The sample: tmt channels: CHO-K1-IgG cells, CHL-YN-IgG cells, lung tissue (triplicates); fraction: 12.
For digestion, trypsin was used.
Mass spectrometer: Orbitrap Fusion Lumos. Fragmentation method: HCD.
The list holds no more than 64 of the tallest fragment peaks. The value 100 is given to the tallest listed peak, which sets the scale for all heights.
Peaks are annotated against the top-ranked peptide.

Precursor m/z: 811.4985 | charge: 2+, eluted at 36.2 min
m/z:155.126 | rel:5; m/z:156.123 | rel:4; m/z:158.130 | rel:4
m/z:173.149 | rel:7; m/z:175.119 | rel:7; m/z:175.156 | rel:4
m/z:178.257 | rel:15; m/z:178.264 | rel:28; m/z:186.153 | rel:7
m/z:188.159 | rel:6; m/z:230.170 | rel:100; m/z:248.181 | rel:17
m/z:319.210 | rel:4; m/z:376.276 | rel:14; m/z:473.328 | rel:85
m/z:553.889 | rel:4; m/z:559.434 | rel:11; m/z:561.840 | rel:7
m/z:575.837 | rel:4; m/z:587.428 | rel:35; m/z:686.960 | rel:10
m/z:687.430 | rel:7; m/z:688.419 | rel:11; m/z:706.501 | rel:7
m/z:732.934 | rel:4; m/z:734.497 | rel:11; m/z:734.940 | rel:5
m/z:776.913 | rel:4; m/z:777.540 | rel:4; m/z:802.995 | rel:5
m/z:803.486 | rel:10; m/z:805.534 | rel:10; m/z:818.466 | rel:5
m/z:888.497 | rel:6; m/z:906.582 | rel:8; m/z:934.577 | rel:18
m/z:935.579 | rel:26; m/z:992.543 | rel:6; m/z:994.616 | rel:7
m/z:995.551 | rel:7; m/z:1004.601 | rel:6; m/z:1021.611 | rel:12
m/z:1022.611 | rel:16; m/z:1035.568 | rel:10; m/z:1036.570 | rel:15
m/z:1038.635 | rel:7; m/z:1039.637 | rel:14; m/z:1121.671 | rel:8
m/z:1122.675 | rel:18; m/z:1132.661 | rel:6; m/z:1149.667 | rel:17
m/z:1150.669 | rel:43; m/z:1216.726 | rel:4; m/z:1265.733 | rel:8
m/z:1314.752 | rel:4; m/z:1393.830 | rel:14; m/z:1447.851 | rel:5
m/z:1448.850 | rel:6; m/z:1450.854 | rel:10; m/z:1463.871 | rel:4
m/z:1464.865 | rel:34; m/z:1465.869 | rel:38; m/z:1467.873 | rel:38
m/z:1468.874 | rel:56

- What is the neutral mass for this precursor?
  The m/z less the proton mass (1.00728), all multiplied by 2, is 1620.982 Da.

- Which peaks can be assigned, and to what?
  230.17 is cleaved tag | 473.33 is y2 | 587.43 is b1 | 934.58 is b4 | 1149.67 is b6 | 376.28 is y1 | 1021.61 is b5 | 734.50 is b2 | 688.42 is y4 | 559.43 is a1 | 805.53 is b3 | 1035.57 is y7 | 1121.67 is a6 | 906.58 is a4 | 706.50 is a2 | 888.50 is y6 | 777.54 is a3

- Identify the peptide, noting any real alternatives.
  (tmt)-K(tmt)FAESQPK(tmt) (0.99)

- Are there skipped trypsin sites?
  It contains 1, located after K1.